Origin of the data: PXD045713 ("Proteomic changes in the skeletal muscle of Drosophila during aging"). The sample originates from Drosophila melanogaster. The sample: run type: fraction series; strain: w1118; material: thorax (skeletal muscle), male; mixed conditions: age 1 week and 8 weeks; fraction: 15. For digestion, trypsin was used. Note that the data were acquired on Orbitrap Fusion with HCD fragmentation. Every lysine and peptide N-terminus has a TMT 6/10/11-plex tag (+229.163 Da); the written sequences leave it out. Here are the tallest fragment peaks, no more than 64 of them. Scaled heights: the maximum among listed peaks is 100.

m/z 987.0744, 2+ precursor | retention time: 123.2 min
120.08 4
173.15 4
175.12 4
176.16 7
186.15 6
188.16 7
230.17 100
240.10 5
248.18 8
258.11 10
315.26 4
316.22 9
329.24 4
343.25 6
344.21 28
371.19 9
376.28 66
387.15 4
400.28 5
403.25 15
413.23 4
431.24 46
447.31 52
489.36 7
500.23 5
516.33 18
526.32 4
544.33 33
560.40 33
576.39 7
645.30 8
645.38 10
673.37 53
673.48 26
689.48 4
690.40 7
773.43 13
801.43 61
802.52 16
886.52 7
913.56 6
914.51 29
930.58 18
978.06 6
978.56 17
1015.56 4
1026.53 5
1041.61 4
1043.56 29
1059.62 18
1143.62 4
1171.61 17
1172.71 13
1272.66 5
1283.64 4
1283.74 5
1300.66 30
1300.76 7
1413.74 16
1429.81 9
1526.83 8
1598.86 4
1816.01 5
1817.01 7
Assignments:
- y1, 376.28
- y2, 447.31
- y3, 560.40
- y4, 673.48
- y5, 802.52
- y6, 930.58
- y7, 1059.62
- y8, 1172.71
- y9, 1300.76
- y10, 1429.81
- b1, 344.21
- b2, 431.24
- b3, 544.33
- b4, 673.37
- b5, 801.43
- b6, 914.51
- b7, 1043.56
- b8, 1171.61
- b9, 1300.66
- b10, 1413.74
- b11, 1526.83
- y6-17, 913.56
- y7-18, 1041.61
- y9-17, 1283.74
- b2-18, 413.23
- b3-18, 526.32
- b7-17, 1026.53
- a1, 316.22
- a2, 403.25
- a3, 516.33
- a4, 645.38
- a5, 773.43
- a6, 886.52
- a7, 1015.56
- a8, 1143.62
- a9, 1272.66
- parent-18^2, 978.06
- parent-17^2, 978.56
- EQ-18 internal, 240.10
- EQ internal, 258.11
- IEQ internal, 371.19
- EQE internal, 387.15
- EQLE internal, 500.23
- cleaved tag, 230.17
Leading candidate: NSIEQLEQELLAK [very high, 99%]
Molecular formula: C81[13C]8H151N19[15N]2O28
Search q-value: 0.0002
Source protein: Coiled-coil domain-containing protein 22 homolog (CG9951, Q9VVB4)
Organism: Drosophila melanogaster
Precursor neutral mass: 1972.134 Da
Order taken from the database: none